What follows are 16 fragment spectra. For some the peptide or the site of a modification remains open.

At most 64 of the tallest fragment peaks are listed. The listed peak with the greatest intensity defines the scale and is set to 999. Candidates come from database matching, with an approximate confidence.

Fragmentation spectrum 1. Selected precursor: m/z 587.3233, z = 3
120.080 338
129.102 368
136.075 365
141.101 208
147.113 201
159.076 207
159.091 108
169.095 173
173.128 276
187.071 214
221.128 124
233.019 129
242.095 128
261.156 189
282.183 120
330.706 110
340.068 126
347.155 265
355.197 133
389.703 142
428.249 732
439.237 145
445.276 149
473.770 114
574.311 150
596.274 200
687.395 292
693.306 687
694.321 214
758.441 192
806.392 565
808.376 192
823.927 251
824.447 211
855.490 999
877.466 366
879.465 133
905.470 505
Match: ISQVQDIVPALELANK with a sodium ion in place of a proton (+21.982 Da); the site is not settled
Confidence in the match: 0.90
Interpreted peaks:
120.080 338 n/a
129.102 368 y1-H2O
136.075 365 n/a
141.101 208 internal PA-CO
147.113 201 y1
159.076 207 n/a
159.091 108 n/a
169.095 173 internal PA
173.128 276 a2
187.071 214 n/a
221.128 124 n/a
233.019 129 n/a
242.095 128 n/a
261.156 189 y2
282.183 120 n/a
330.706 110 n/a
340.068 126 n/a
347.155 265 n/a
355.197 133 n/a
389.703 142 n/a
428.249 732 b4
439.237 145 n/a
445.276 149 y4
473.770 114 n/a
574.311 150 y5
596.274 200 n/a
687.395 292 y6
693.306 687 b6
694.321 214 n/a
758.441 192 y7
806.392 565 b7
808.376 192 n/a
823.927 251 y15++
824.447 211 n/a
855.490 999 y8
877.466 366 a8
879.465 133 n/a
905.470 505 b8

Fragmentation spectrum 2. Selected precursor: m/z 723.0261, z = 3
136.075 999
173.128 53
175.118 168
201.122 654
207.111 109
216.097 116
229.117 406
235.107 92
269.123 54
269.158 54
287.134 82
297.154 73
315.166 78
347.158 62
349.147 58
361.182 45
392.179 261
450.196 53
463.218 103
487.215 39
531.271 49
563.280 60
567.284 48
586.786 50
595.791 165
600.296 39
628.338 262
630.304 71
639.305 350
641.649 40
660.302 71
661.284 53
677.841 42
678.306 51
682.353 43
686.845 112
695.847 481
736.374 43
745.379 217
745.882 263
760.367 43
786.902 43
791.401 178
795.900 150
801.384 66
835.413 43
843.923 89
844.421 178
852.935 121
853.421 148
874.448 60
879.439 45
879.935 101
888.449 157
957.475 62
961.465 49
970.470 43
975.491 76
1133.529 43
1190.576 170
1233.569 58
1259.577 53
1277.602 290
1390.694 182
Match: DLYANTVLSGGTS(-18.01)MFPGIADR
Confidence in the match: 0.30
Close rivals: DLYANTVLSGGT(-18.01)SMFPGIADR (0.10)
Interpreted peaks, taking the likeliest candidate:
136.075 999 immonium Y
173.128 53 n/a
175.118 168 y1
201.122 654 a2
207.111 109 internal YA-CO
216.097 116 internal NT
229.117 406 b2
235.107 92 internal YA
269.123 54 internal ANT-H2O
269.158 54 n/a
287.134 82 internal ANT
297.154 73 internal NTV-H2O
315.166 78 internal NTV
347.158 62 n/a
349.147 58 n/a
361.182 45 y3
392.179 261 b3
450.196 53 n/a
463.218 103 b4
487.215 39 n/a
531.271 49 n/a
563.280 60 n/a
567.284 48 y11++
586.786 50 y12-H2O++
595.791 165 y12++
600.296 39 n/a
628.338 262 y6
630.304 71 y13-H2O++
639.305 350 y13++
641.649 40 n/a
660.302 71 b6-H2O
661.284 53 b6-NH3
677.841 42 n/a
678.306 51 b6
682.353 43 n/a
686.845 112 y14-H2O++
695.847 481 y14++
736.374 43 y15-H2O++
745.379 217 y15++
745.882 263 y15++ 13C
760.367 43 n/a
786.902 43 y16-H2O++
791.401 178 n/a
795.900 150 y16++
801.384 66 n/a
835.413 43 n/a
843.923 89 y17-H2O++
844.421 178 y17-NH3++
852.935 121 y17++
853.421 148 n/a
874.448 60 n/a
879.439 45 y18-H2O++
879.935 101 y18-NH3++
888.449 157 y18++
957.475 62 y9-H2O
961.465 49 y19-NH3++
970.470 43 n/a
975.491 76 n/a
1133.529 43 y11
1190.576 170 y12
1233.569 58 n/a
1259.577 53 y13-H2O
1277.602 290 y13
1390.694 182 y14

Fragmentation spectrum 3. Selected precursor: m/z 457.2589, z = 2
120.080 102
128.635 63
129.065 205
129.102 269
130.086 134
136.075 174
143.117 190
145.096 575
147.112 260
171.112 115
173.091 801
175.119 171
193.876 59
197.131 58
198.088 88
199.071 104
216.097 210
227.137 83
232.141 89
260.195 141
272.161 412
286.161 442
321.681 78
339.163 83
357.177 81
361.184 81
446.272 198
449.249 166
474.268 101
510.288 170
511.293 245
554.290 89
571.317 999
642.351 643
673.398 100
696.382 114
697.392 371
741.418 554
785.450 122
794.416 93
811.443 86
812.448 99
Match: TAVAPIE(+57.02)R
Confidence in the match: 0.75
Interpreted peaks:
120.080 102 n/a
128.635 63 n/a
129.065 205 n/a
129.102 269 n/a
130.086 134 n/a
136.075 174 n/a
143.117 190 internal AV-CO
145.096 575 a2
147.112 260 n/a
171.112 115 internal AV
173.091 801 b2
175.119 171 y1
193.876 59 n/a
197.131 58 n/a
198.088 88 n/a
199.071 104 n/a
216.097 210 n/a
227.137 83 n/a
232.141 89 n/a
260.195 141 n/a
272.161 412 b3
286.161 442 y4++
321.681 78 y5++
339.163 83 n/a
357.177 81 n/a
361.184 81 y2
446.272 198 n/a
449.249 166 n/a
474.268 101 y3
510.288 170 n/a
511.293 245 n/a
554.290 89 y4-NH3
571.317 999 y4
642.351 643 y5
673.398 100 n/a
696.382 114 n/a
697.392 371 n/a
741.418 554 y6
785.450 122 n/a
794.416 93 n/a
811.443 86 n/a
812.448 99 y7

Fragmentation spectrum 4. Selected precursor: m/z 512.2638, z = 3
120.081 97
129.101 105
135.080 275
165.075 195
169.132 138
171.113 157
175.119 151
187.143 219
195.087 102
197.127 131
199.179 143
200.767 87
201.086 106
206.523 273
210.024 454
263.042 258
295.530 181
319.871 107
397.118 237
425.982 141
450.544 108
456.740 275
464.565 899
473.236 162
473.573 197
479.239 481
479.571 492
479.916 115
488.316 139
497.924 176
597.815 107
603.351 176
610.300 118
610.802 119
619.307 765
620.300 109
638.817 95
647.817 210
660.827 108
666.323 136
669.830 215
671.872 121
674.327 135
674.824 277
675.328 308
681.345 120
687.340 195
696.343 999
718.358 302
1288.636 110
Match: VPTPDVSVVDLTVR with a calcium ion in place of two protons (+37.947 Da) (unlocalised)
Confidence in the match: 0.40
Interpreted peaks:
120.081 97 n/a
129.101 105 n/a
135.080 275 n/a
165.075 195 n/a
169.132 138 a2
171.113 157 n/a
175.119 151 y1
187.143 219 n/a
195.087 102 n/a
197.127 131 b2
199.179 143 n/a
200.767 87 n/a
201.086 106 n/a
206.523 273 n/a
210.024 454 n/a
263.042 258 n/a
295.530 181 n/a
319.871 107 n/a
397.118 237 n/a
425.982 141 n/a
450.544 108 n/a
456.740 275 n/a
464.565 899 n/a
473.236 162 n/a
473.573 197 n/a
479.239 481 y13+++
479.571 492 y13+++ 13C
479.916 115 n/a
488.316 139 y4
497.924 176 n/a
597.815 107 n/a
603.351 176 n/a
610.300 118 y11-H2O++
610.802 119 y11-NH3++
619.307 765 y11++
620.300 109 n/a
638.817 95 n/a
647.817 210 n/a
660.827 108 y12-H2O++
666.323 136 n/a
669.830 215 y12++
671.872 121 n/a
674.327 135 n/a
674.824 277 n/a
675.328 308 n/a
681.345 120 n/a
687.340 195 n/a
696.343 999 b7
718.358 302 y13++
1288.636 110 n/a

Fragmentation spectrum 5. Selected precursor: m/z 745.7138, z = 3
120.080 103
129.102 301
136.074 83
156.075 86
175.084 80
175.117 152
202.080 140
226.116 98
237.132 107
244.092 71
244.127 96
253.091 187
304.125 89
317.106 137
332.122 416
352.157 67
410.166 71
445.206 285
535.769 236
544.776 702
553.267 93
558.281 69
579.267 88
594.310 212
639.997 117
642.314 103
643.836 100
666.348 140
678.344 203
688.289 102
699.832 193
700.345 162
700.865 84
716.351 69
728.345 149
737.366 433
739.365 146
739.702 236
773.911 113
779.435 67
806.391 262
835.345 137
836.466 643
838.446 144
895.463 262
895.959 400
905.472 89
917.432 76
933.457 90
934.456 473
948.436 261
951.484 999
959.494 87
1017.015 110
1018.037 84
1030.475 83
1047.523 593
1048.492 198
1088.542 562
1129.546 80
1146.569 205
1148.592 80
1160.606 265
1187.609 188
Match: SNDKNEFLVVHN(+0.98)GIITNYR with an M+1 precursor
Confidence in the match: 0.90
PTMs: deamidation on N12
Chemical formula: C98H152N28O32
Monoisotopic mass: 2233.1127 Da
Matched intensity: 75%
Protein: glutamine--fructose-6-phosphate transaminase (isomerizing) (gfat-1, Q19130)
Organism: Caenorhabditis elegans
Interpreted peaks:
120.080 103 immonium F
129.102 301 n/a
136.074 83 immonium Y
156.075 86 n/a
175.084 80 n/a
175.117 152 y1
202.080 140 b2
226.116 98 n/a
237.132 107 internal VH
244.092 71 internal NE
244.127 96 internal DK
253.091 187 internal HN(+0.98)
304.125 89 n/a
317.106 137 b3
332.122 416 n/a
352.157 67 internal VHN(+0.98)
410.166 71 n/a
445.206 285 b4
535.769 236 y9-H2O++
544.776 702 y9++
553.267 93 y4
558.281 69 n/a
579.267 88 n/a
594.310 212 y10++
639.997 117 n/a
642.314 103 b11++
643.836 100 y11++
666.348 140 y5
678.344 203 y17+++
688.289 102 b6
699.832 193 b12++
700.345 162 n/a
700.865 84 n/a
716.351 69 n/a
728.345 149 b13++
737.366 433 n/a
739.365 146 parent-H2O+++
739.702 236 parent-NH3+++
773.911 113 y13++
779.435 67 y6
806.391 262 n/a
835.345 137 b7
836.466 643 y7
838.446 144 y14++
895.463 262 y15++
895.959 400 y15++ 13C
905.472 89 n/a
917.432 76 n/a
933.457 90 y8-H2O
934.456 473 y8-NH3
948.436 261 b8
951.484 999 y8
959.494 87 y16++
1017.015 110 y17++
1018.037 84 n/a
1030.475 83 b9-NH3
1047.523 593 b9
1048.492 198 n/a
1088.542 562 y9
1129.546 80 b10-NH3
1146.569 205 b10
1148.592 80 n/a
1160.606 265 n/a
1187.609 188 y10

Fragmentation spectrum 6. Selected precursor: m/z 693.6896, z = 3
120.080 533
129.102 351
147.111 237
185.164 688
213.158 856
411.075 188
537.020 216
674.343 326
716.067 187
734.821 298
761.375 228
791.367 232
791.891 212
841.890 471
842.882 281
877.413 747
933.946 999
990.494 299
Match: VLLATLSIPEGSDSPSDLSR with a sodium ion in place of a proton (+21.982 Da); the site is not settled
Confidence in the match: 0.40
Interpreted peaks:
120.080 533 n/a
129.102 351 n/a
147.111 237 n/a
185.164 688 a2
213.158 856 b2
411.075 188 n/a
537.020 216 n/a
674.343 326 y6
716.067 187 n/a
734.821 298 y14++
761.375 228 y7
791.367 232 y15++
791.891 212 n/a
841.890 471 y16++
842.882 281 n/a
877.413 747 y17++
933.946 999 y18++
990.494 299 y19++

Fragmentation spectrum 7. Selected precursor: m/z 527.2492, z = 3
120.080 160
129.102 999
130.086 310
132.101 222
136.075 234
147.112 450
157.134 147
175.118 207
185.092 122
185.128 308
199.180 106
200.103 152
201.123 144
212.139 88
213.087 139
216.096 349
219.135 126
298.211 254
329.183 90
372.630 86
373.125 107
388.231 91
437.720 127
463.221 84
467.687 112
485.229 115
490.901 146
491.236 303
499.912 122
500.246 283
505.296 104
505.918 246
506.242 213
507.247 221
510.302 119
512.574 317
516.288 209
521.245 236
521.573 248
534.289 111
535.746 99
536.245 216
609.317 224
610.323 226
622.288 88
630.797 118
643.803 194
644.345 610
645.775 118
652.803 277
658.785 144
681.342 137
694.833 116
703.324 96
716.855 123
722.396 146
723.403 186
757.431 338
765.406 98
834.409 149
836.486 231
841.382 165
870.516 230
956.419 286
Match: M(+15.99)KETAEAFLGTTVK plus a calcium ion in place of two protons (+37.947 Da), site not determined
Confidence in the match: 0.40
Interpreted peaks:
120.080 160 immonium F
129.102 999 y1-H2O
130.086 310 y1-NH3
132.101 222 n/a
136.075 234 n/a
147.112 450 y1
157.134 147 n/a
175.118 207 n/a
185.092 122 n/a
185.128 308 n/a
199.180 106 n/a
200.103 152 n/a
201.123 144 n/a
212.139 88 b2-CH4SO
213.087 139 n/a
216.096 349 n/a
219.135 126 n/a
298.211 254 n/a
329.183 90 n/a
372.630 86 b6++
373.125 107 n/a
388.231 91 n/a
437.720 127 n/a
463.221 84 n/a
467.687 112 n/a
485.229 115 n/a
490.901 146 n/a
491.236 303 n/a
499.912 122 n/a
500.246 283 n/a
505.296 104 y5
505.918 246 parent-CH4SO+++
506.242 213 n/a
507.247 221 n/a
510.302 119 n/a
512.574 317 n/a
516.288 209 n/a
521.245 236 parent-H2O+++
521.573 248 parent-NH3+++
534.289 111 n/a
535.746 99 n/a
536.245 216 n/a
609.317 224 n/a
610.323 226 n/a
622.288 88 n/a
630.797 118 n/a
643.803 194 y12-H2O++
644.345 610 n/a
645.775 118 n/a
652.803 277 y12++
658.785 144 n/a
681.342 137 n/a
694.833 116 n/a
703.324 96 n/a
716.855 123 y13++
722.396 146 n/a
723.403 186 n/a
757.431 338 n/a
765.406 98 n/a
834.409 149 n/a
836.486 231 y8
841.382 165 n/a
870.516 230 n/a
956.419 286 n/a

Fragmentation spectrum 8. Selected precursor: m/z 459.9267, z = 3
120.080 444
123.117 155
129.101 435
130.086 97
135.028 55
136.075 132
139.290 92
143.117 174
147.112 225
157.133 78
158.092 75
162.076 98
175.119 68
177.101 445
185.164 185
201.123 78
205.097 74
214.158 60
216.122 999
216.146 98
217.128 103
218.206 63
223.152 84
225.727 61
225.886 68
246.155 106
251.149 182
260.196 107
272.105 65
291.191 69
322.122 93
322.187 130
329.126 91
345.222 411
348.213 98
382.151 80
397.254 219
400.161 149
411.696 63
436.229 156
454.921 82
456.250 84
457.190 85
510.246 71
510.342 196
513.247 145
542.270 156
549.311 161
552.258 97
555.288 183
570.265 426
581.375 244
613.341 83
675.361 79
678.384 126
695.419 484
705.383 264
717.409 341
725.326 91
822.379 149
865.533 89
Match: C(+39.99)KQLGINALHIK
Confidence in the match: 0.75
Interpreted peaks:
120.080 444 n/a
123.117 155 n/a
129.101 435 y1-H2O
130.086 97 y1-NH3
135.028 55 n/a
136.075 132 n/a
139.290 92 n/a
143.117 174 n/a
147.112 225 y1
157.133 78 n/a
158.092 75 n/a
162.076 98 n/a
175.119 68 n/a
177.101 445 n/a
185.164 185 n/a
201.123 78 n/a
205.097 74 n/a
214.158 60 n/a
216.122 999 n/a
216.146 98 n/a
217.128 103 n/a
218.206 63 n/a
223.152 84 n/a
225.727 61 n/a
225.886 68 n/a
246.155 106 n/a
251.149 182 n/a
260.196 107 y2
272.105 65 b2
291.191 69 y5++
322.122 93 n/a
322.187 130 internal ALH
329.126 91 n/a
345.222 411 n/a
348.213 98 y6++
382.151 80 b3-H2O
397.254 219 y3
400.161 149 b3
411.696 63 n/a
436.229 156 internal NALH
454.921 82 n/a
456.250 84 n/a
457.190 85 n/a
510.246 71 n/a
510.342 196 y4
513.247 145 b4
542.270 156 a5
549.311 161 n/a
552.258 97 b5-H2O
555.288 183 n/a
570.265 426 b5
581.375 244 y5
613.341 83 n/a
675.361 79 n/a
678.384 126 y6-NH3
695.419 484 y6
705.383 264 n/a
717.409 341 n/a
725.326 91 n/a
822.379 149 n/a
865.533 89 n/a

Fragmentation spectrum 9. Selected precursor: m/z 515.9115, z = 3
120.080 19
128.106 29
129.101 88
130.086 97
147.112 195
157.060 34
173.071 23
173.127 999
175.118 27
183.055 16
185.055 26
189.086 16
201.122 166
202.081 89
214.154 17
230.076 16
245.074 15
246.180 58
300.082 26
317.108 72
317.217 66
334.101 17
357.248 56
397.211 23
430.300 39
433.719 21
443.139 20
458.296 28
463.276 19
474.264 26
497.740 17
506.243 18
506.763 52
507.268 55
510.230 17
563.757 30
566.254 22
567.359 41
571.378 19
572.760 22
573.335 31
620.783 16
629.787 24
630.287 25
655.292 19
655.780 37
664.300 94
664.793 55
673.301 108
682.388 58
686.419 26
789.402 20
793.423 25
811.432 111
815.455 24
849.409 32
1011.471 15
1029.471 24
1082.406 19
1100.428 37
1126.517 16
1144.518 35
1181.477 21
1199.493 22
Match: SLSNDW(+31.99)EDHLAVK
Confidence in the match: 0.90
PTMs: dioxidation on W6
Chemical formula: C66H100N18O25
Monoisotopic mass: 1544.7107 Da
Matched intensity: 75%
Protein: Heat shock protein 90 (hsp-90, Q18688)
Organism: Caenorhabditis elegans
Interpreted peaks:
120.080 19 n/a
128.106 29 n/a
129.101 88 y1-H2O
130.086 97 y1-NH3
147.112 195 y1
157.060 34 n/a
173.071 23 n/a
173.127 999 a2
175.118 27 n/a
183.055 16 n/a
185.055 26 n/a
189.086 16 n/a
201.122 166 b2
202.081 89 internal SN
214.154 17 n/a
230.076 16 internal ND
245.074 15 internal ED
246.180 58 y2
300.082 26 n/a
317.108 72 internal SND
317.217 66 y3
334.101 17 internal DW(+31.99)
357.248 56 n/a
397.211 23 y7-H2O++
430.300 39 y4
433.719 21 n/a
443.139 20 n/a
458.296 28 n/a
463.276 19 n/a
474.264 26 n/a
497.740 17 n/a
506.243 18 y8-H2O++
506.763 52 n/a
507.268 55 n/a
510.230 17 parent-NH3+++
563.757 30 y9-H2O++
566.254 22 n/a
567.359 41 y5
571.378 19 n/a
572.760 22 y9++
573.335 31 n/a
620.783 16 y10-H2O++
629.787 24 y10++
630.287 25 y10++ 13C
655.292 19 n/a
655.780 37 n/a
664.300 94 y11-H2O++
664.793 55 y11-NH3++
673.301 108 y11++
682.388 58 y6
686.419 26 n/a
789.402 20 n/a
793.423 25 y7-H2O
811.432 111 y7
815.455 24 n/a
849.409 32 n/a
1011.471 15 n/a
1029.471 24 n/a
1082.406 19 n/a
1100.428 37 n/a
1126.517 16 y9-H2O
1144.518 35 y9
1181.477 21 n/a
1199.493 22 n/a

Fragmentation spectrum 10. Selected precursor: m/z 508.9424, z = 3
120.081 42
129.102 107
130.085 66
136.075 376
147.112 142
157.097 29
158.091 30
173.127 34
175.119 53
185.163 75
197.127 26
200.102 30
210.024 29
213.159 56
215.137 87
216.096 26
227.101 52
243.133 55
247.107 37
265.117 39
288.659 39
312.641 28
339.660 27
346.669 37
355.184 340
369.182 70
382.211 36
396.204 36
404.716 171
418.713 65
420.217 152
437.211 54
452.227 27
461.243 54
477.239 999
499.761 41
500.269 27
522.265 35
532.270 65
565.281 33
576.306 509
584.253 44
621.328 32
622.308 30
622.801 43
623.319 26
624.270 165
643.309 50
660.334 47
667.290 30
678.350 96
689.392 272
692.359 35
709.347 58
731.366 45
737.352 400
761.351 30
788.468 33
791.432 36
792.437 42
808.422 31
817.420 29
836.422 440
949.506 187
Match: SQVHD(+57.02)IVLVGGSTR
Confidence in the match: 0.60
Close rivals: SQVH(+57.02)DIVLVGGSTR (0.10)
Interpreted peaks, taking the likeliest candidate:
120.081 42 n/a
129.102 107 internal VG-CO
130.085 66 n/a
136.075 376 n/a
147.112 142 n/a
157.097 29 internal VG
158.091 30 y1-NH3
173.127 34 n/a
175.119 53 y1
185.163 75 internal IV-CO
197.127 26 n/a
200.102 30 n/a
210.024 29 n/a
213.159 56 internal IV
215.137 87 n/a
216.096 26 b2
227.101 52 n/a
243.133 55 n/a
247.107 37 n/a
265.117 39 n/a
288.659 39 y6++
312.641 28 b5++
339.660 27 n/a
346.669 37 n/a
355.184 340 n/a
369.182 70 b6++
382.211 36 n/a
396.204 36 n/a
404.716 171 n/a
418.713 65 b7++
420.217 152 y4
437.211 54 n/a
452.227 27 b4
461.243 54 n/a
477.239 999 y5
499.761 41 n/a
500.269 27 n/a
522.265 35 internal VHD(+57.02)I
532.270 65 n/a
565.281 33 n/a
576.306 509 y6
584.253 44 n/a
621.328 32 n/a
622.308 30 n/a
622.801 43 n/a
623.319 26 n/a
624.270 165 b5
643.309 50 n/a
660.334 47 n/a
667.290 30 n/a
678.350 96 n/a
689.392 272 y7
692.359 35 n/a
709.347 58 n/a
731.366 45 n/a
737.352 400 b6
761.351 30 n/a
788.468 33 y8
791.432 36 n/a
792.437 42 n/a
808.422 31 a7
817.420 29 n/a
836.422 440 b7
949.506 187 b8

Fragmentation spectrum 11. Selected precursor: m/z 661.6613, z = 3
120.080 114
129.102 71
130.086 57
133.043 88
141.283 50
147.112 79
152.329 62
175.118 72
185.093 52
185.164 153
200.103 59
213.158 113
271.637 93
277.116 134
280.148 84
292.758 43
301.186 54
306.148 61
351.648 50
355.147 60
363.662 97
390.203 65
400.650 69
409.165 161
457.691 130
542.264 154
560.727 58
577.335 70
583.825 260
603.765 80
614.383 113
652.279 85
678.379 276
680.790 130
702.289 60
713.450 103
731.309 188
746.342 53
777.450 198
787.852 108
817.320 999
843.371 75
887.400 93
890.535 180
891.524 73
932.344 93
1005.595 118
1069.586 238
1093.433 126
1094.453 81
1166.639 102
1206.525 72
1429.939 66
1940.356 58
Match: no peptide assigned

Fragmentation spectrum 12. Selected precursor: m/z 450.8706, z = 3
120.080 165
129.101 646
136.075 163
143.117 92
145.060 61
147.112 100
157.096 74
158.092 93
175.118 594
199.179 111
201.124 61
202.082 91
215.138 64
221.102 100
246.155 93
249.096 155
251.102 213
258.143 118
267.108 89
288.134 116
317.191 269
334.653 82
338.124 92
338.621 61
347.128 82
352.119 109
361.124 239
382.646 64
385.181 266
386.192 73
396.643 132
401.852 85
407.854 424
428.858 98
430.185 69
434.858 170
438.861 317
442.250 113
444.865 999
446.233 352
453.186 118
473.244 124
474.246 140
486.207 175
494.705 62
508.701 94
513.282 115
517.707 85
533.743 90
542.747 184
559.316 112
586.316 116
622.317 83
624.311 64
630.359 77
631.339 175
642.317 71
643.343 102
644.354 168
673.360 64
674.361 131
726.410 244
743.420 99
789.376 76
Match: EHLSSEALEAAR and a calcium ion in place of two protons (+37.947 Da), position not fixed by the fragments
Confidence in the match: 0.90
Protein: Large ribosomal subunit protein uL16 (rpl-10L, Q09533)
Organism: Caenorhabditis elegans
Interpreted peaks:
120.080 165 n/a
129.101 646 n/a
136.075 163 n/a
143.117 92 n/a
145.060 61 n/a
147.112 100 n/a
157.096 74 n/a
158.092 93 y1-NH3
175.118 594 y1
199.179 111 n/a
201.124 61 internal LS
202.082 91 n/a
215.138 64 n/a
221.102 100 n/a
246.155 93 y2
249.096 155 b2-H2O
251.102 213 n/a
258.143 118 n/a
267.108 89 b2
288.134 116 n/a
317.191 269 y3
334.653 82 n/a
338.124 92 n/a
338.621 61 n/a
347.128 82 n/a
352.119 109 b6-H2O++
361.124 239 b6++
382.646 64 n/a
385.181 266 n/a
386.192 73 n/a
396.643 132 b7++
401.852 85 n/a
407.854 424 y11+++
428.858 98 n/a
430.185 69 n/a
434.858 170 n/a
438.861 317 n/a
442.250 113 n/a
444.865 999 parent-H2O+++
446.233 352 y4
453.186 118 b8++
473.244 124 n/a
474.246 140 n/a
486.207 175 y9++
494.705 62 n/a
508.701 94 b9-H2O++
513.282 115 n/a
517.707 85 b9++
533.743 90 y10-H2O++
542.747 184 y10++
559.316 112 y5
586.316 116 n/a
622.317 83 n/a
624.311 64 n/a
630.359 77 y6
631.339 175 n/a
642.317 71 n/a
643.343 102 n/a
644.354 168 n/a
673.360 64 n/a
674.361 131 n/a
726.410 244 n/a
743.420 99 n/a
789.376 76 n/a

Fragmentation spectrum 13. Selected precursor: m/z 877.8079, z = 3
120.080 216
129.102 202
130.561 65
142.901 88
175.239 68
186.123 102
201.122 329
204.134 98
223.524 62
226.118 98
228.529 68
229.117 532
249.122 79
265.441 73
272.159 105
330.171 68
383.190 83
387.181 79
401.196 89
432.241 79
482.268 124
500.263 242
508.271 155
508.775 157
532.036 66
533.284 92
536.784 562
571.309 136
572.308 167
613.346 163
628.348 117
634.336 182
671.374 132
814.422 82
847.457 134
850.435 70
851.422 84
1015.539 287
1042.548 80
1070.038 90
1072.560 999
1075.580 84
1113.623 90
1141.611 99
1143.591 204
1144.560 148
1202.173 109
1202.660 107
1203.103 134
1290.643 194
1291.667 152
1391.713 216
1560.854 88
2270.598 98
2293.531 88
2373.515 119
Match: VETGIIKP(+15.99)GMVVTFAPQNVTTE(+57.02)VK
Confidence in the match: 0.35
Close rivals: VETGIIKPGM(+15.99)VVTFAPQNVTTE(+57.02)VK (0.35)
Interpreted peaks, taking the likeliest candidate:
120.080 216 immonium F
129.102 202 y1-H2O
130.561 65 n/a
142.901 88 n/a
175.239 68 n/a
186.123 102 n/a
201.122 329 a2
204.134 98 n/a
223.524 62 n/a
226.118 98 internal PQ
228.529 68 n/a
229.117 532 b2
249.122 79 internal TF
265.441 73 n/a
272.159 105 internal TGI
330.171 68 b3
383.190 83 n/a
387.181 79 b4
401.196 89 n/a
432.241 79 y3
482.268 124 b5-H2O
500.263 242 b5
508.271 155 n/a
508.775 157 n/a
532.036 66 n/a
533.284 92 y4
536.784 562 y9++
571.309 136 b11++
572.308 167 y10++
613.346 163 b6
628.348 117 n/a
634.336 182 y5
671.374 132 b13++
814.422 82 n/a
847.457 134 y7
850.435 70 n/a
851.422 84 n/a
1015.539 287 n/a
1042.548 80 b10
1070.038 90 n/a
1072.560 999 y9
1075.580 84 n/a
1113.623 90 a11
1141.611 99 b11
1143.591 204 y10
1144.560 148 n/a
1202.173 109 y22++
1202.660 107 n/a
1203.103 134 n/a
1290.643 194 y11
1291.667 152 n/a
1391.713 216 y12
1560.854 88 n/a
2270.598 98 n/a
2293.531 88 n/a
2373.515 119 n/a

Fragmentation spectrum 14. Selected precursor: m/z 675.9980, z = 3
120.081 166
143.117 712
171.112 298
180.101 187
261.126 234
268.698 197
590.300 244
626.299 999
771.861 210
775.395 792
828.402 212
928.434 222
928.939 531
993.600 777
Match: GIAELAIYPAVDPLDSTSR with a calcium ion in place of two protons (+37.947 Da); the site is not settled
Confidence in the match: 0.40
Interpreted peaks:
120.081 166 n/a
143.117 712 a2
171.112 298 b2
180.101 187 n/a
261.126 234 internal YP
268.698 197 n/a
590.300 244 n/a
626.299 999 n/a
771.861 210 y14++
775.395 792 y7
828.402 212 y15++
928.434 222 y17++
928.939 531 n/a
993.600 777 n/a

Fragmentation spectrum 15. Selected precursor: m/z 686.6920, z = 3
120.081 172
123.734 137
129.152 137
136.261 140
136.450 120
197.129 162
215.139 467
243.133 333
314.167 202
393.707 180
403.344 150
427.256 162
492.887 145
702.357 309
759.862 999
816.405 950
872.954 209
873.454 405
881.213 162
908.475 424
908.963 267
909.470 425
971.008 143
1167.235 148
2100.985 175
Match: ELALLN(+0.98)GTFRPEDLANGAR
Confidence in the match: 0.85
PTMs: deamidation on N6
Chemical formula: C89H144N26O30
Monoisotopic mass: 2057.0542 Da
Matched intensity: 65%
Protein: Branchpoint-bridging protein (sfa-1, G5EF97)
Organism: Caenorhabditis elegans
Interpreted peaks:
120.081 172 immonium F
123.734 137 n/a
129.152 137 n/a
136.261 140 n/a
136.450 120 n/a
197.129 162 n/a
215.139 467 a2
243.133 333 b2
314.167 202 b3
393.707 180 n/a
403.344 150 n/a
427.256 162 b4
492.887 145 n/a
702.357 309 y13++
759.862 999 y14++
816.405 950 y15++
872.954 209 y16++
873.454 405 y16++ 13C
881.213 162 n/a
908.475 424 y17++
908.963 267 n/a
909.470 425 n/a
971.008 143 n/a
1167.235 148 n/a
2100.985 175 n/a

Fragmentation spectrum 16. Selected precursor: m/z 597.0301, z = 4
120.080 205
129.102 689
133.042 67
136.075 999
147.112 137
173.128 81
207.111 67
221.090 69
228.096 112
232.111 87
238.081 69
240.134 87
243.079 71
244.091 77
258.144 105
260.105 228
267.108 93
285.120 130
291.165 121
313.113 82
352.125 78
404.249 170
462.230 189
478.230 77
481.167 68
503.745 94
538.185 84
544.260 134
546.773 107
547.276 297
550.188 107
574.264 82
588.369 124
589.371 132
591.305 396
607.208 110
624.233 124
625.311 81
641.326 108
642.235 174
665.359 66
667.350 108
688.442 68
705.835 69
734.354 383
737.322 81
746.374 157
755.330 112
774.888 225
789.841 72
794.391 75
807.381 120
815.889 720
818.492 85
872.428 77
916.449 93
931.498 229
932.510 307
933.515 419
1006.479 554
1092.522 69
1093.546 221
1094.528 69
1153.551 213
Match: GNGT(-18.01)GGESIYGEKFPDENFKEK
Confidence in the match: 0.45
Close rivals: GNGTGGE(-18.01)SIYGEKFPDENFKEK (0.20); GNGTGGES(-18.01)IYGEKFPDENFKEK (0.15)
Interpreted peaks, taking the likeliest candidate:
120.080 205 immonium F
129.102 689 y1-H2O
133.042 67 n/a
136.075 999 immonium Y
147.112 137 y1
173.128 81 n/a
207.111 67 n/a
221.090 69 internal YG
228.096 112 n/a
232.111 87 n/a
238.081 69 n/a
240.134 87 n/a
243.079 71 n/a
244.091 77 internal EN
258.144 105 y2-H2O
260.105 228 n/a
267.108 93 n/a
285.120 130 n/a
291.165 121 n/a
313.113 82 n/a
352.125 78 b5-NH3
404.249 170 y3
462.230 189 internal GEKF
478.230 77 internal YGEK
481.167 68 n/a
503.745 94 y8++
538.185 84 b7-NH3
544.260 134 y13+++
546.773 107 n/a
547.276 297 n/a
550.188 107 n/a
574.264 82 n/a
588.369 124 n/a
589.371 132 n/a
591.305 396 n/a
607.208 110 n/a
624.233 124 b8-H2O
625.311 81 n/a
641.326 108 y10++
642.235 174 n/a
665.359 66 y5
667.350 108 n/a
688.442 68 n/a
705.835 69 n/a
734.354 383 y12++
737.322 81 b9-H2O
746.374 157 n/a
755.330 112 b9
774.888 225 n/a
789.841 72 n/a
794.391 75 y6
807.381 120 y13-NH3++
815.889 720 y13++
818.492 85 n/a
872.428 77 y14++
916.449 93 n/a
931.498 229 n/a
932.510 307 n/a
933.515 419 n/a
1006.479 554 y8
1092.522 69 n/a
1093.546 221 n/a
1094.528 69 n/a
1153.551 213 y9

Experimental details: Taxonomy: Caenorhabditis elegans. Sample conditions: material: embryos; treatment: heat stress (26 °C); extract: GFP-Trap immunoprecipitation. Proteolytic enzyme: trypsin. Setup: Orbitrap Exploris 480, HCD.